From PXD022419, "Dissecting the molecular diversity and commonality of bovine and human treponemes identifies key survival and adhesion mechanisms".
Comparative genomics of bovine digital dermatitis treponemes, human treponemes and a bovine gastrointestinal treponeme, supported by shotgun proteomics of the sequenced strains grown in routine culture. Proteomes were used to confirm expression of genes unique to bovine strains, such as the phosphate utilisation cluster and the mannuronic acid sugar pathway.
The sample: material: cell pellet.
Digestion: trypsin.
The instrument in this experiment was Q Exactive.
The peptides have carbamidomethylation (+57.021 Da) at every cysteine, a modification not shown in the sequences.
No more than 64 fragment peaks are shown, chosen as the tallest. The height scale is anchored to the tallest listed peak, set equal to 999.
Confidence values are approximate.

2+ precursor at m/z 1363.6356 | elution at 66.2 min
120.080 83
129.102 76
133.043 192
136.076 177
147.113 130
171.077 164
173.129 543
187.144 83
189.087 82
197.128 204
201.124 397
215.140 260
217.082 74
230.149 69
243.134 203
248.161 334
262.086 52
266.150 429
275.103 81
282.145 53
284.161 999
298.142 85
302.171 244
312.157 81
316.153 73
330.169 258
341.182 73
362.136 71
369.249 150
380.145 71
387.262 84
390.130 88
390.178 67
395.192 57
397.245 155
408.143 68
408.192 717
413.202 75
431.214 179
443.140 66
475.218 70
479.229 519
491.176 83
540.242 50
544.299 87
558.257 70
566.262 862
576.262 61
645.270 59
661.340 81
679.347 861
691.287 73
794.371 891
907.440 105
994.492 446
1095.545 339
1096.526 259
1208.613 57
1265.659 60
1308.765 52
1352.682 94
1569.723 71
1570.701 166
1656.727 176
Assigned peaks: 284.161 is b3-H2O+, 794.371 is y7+, 566.262 is y5+, 679.347 is y6+, 408.192 is y3+, 173.129 is SI-CO internal, 479.229 is y4+, 994.492 is y9+, 201.124 is SI internal, 1095.545 is y10+, 248.161 is y2+, 215.140 is b2+, 330.169 is SIE internal, 302.171 is b3+, 197.128 is b2-H2O+, 243.134 is IE internal, 133.043 is immonium C(cam), 431.214 is TSIE internal, 136.076 is immonium Y, 171.077 is TS-H2O internal, 397.245 is b4-H2O+, 147.113 is y1+, 1352.682 is y13+, 390.130 is EYD-H2O internal, 544.299 is b5+, 298.142 is SID-H2O internal, 187.144 is a2+, 120.080 is immonium F, 189.087 is TS internal, 661.340 is y6-H2O+, 312.157 is SIE-H2O internal, 129.102 is y1-H2O+, 217.082 is DT internal, 316.153 is SID internal, 1569.723 is y15+, 362.136 is YDT-H2O internal, 380.145 is YDT internal, 230.149 is y2-H2O+, 408.143 is EYD internal, 390.178 is y3-H2O+, 1265.659 is y12+, 1208.613 is y11+, 262.086 is CT internal
Plausible peptides: {"LTSIEYDTFSGCSGLTSIDLSACTK": "99%"}
Modified residues: only the fixed ones; Monoisotopic mass: 2725.2463 Da; Precursor mass error: +3.8 ppm; Matched intensity: 82%; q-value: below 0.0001; Observed mass: 2725.257 Da; Residues whose order the peaks leave open: L1-T2, I4-E5, Y6-S10, G11-C12, S17-I18